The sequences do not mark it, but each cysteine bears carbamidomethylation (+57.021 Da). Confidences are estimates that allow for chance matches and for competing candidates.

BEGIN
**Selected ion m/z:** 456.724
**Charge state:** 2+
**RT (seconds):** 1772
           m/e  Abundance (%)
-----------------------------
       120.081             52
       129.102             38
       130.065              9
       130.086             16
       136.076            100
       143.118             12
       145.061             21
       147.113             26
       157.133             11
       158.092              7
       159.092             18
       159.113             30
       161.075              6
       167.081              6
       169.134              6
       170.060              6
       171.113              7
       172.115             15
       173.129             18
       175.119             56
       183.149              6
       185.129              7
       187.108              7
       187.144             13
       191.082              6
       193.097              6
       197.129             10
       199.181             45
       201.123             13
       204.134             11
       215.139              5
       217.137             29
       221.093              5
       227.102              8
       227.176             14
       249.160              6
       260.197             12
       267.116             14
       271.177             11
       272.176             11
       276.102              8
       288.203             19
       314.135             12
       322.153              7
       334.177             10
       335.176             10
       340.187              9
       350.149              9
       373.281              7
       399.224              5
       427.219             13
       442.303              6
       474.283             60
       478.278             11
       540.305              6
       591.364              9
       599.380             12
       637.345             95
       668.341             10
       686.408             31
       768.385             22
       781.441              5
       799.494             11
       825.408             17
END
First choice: SGMYWIR
Conf.: confident, 99%
PTMs: none; Formula: C42H61N11O10S; Calculated monoisotopic mass: 911.4324 Da; Observed mass: 911.433 Da
Matched peaks:
- y1 +R, 175.119
- y2 +I, 288.203
- y3 +W, 474.283
- y4 +Y, 637.345
- y5 +M, 768.385
- y6 +G, 825.408
- b2 +SG, 145.061
- b3 +M, 276.102
- y1-NH3, 158.092
- y2-NH3, 271.177
- imm Y, 136.076
- imm W, 159.092

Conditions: Sample: Gallus gallus. Peptides were generated by digestion with trypsin. Data were collected with HCD fragmentation on Q Exactive HF.